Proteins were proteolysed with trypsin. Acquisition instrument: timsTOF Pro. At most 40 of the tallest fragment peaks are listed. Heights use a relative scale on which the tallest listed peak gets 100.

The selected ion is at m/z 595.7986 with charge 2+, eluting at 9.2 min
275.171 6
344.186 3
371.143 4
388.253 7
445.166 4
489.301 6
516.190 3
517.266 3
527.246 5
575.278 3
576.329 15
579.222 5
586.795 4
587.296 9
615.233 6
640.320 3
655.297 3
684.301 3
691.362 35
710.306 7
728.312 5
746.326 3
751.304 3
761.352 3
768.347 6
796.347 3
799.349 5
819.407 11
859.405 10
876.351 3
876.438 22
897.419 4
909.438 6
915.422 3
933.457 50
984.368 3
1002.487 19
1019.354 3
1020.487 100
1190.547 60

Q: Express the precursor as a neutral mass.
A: Subtract 1.00728 from the m/z and multiply the result by 2: 1189.583 Da.

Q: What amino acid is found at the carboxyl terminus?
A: K (lysine).

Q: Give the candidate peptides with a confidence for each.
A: GISGGQDSTLAGK (almost certain, 99%)

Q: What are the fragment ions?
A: y3 275.171, y4 388.253, y5 489.301, y6 576.329, parent-H2O(2+) 586.795, parent-NH3(2+) 587.296, y7 691.362, y8 819.407, y9-NH3 859.405, y9 876.438, y10 933.457, y11-H2O 1002.487, y11 1020.487

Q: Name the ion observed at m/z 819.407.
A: The annotation at m/z 819.407 is y8, which stands for the last 8 residues (QDSTLAGK), charge 1+.

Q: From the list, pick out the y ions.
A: y3, y4, y5, y6, y7, y8, y9, y10 and y11.